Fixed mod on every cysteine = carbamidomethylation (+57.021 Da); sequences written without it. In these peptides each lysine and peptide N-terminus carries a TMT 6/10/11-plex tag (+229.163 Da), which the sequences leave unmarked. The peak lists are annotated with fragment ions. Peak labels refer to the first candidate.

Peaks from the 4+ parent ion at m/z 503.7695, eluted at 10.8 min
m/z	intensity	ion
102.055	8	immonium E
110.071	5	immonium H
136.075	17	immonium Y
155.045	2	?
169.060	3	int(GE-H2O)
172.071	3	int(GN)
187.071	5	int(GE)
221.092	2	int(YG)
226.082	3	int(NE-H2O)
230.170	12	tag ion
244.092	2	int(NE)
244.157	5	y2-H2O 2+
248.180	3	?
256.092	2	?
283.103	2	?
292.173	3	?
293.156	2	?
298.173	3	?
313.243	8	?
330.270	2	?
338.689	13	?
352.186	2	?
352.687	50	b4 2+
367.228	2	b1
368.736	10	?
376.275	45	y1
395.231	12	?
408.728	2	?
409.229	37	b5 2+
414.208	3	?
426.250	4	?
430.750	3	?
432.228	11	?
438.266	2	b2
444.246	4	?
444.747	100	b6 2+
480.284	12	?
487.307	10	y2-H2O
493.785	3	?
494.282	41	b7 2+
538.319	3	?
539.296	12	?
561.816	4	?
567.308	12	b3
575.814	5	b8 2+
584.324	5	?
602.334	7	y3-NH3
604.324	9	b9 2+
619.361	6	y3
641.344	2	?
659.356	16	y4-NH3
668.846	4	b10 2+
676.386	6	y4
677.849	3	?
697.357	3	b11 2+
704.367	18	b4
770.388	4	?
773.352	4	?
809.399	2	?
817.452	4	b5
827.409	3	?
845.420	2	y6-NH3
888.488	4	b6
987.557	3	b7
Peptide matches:
1. HAEHIAVYGEGNEK | 0.99
Mods: only the fixed ones
Formula: C83[13C]8H140N22[15N]2O27
Calculated mass: 2011.0529 Da
Precursor mass error: -2.0 ppm
Explained intensity: 76%
Bond coverage: 12 of 13
Source protein: Glutamine synthetase (CTHT_0062540, G0SE59)
Organism: Chaetomium thermophilum
Observed mass: 2011.049 Da
Order not shown by the fragments: N12-E13

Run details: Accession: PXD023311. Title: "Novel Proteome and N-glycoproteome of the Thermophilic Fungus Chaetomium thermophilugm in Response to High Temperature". Organism: Thermochaetoides thermophila. Recorded for this sample: strain: CGMCC 3.17990; material: mycelium; medium: CCM medium; time: 3 days growth; temperature: 30, 50 and 55 °C mixed in one TMT set; fraction: 7. Proteins were digested with trypsin. Which instrument and fragmentation? Q Exactive Plus and HCD.